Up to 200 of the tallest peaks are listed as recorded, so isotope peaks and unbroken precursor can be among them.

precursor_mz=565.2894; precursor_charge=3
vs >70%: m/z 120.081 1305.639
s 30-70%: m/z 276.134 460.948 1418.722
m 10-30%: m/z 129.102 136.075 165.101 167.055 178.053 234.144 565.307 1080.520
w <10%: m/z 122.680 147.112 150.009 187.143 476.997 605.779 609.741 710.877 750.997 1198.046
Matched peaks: 147.11 y1 +K, 234.14 y2 +S, 1080.52 y9, 1305.64 y11 +PQ, 1418.72 y12 +L, 276.13 b2 +FQ, 129.10 y1-H2O, 120.08 Imm-F
Suggested sequence: FQLPQGFVREEESK (probable)
Chemical formula: C76H116N20O24 | Calculated mass: 1692.8471 Da | Precursor mass error: -0.5 ppm | Cleavages seen: 5 of 13 | Protein match: DUF4846 domain-containing protein (SAMN05444388_11099, A0A1M5SRJ3) | Residues: 41-54 | Organism: Flavobacterium johnsoniae | Observed mass: 1692.846 Da | Order not fixed by the main ion series: F1-Q2, P4-Q5, G6-E12

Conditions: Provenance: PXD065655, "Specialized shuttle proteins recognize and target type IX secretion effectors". Taxonomy: Flavobacterium johnsoniae. The sample: strain: CJ1827 (streptomycin-resistant derivative of ATCC 17061); material: cell lysate; medium: Casitone Yeast Extract (CYE); extract: anti-GFP co-immunoprecipitation after DSSO cross-linking. Enzyme used for proteolysis: trypsin. Acquisition was done on Q Exactive Plus. Where isotope peaks gave a fragment's charge, it was converted to its singly charged m/z.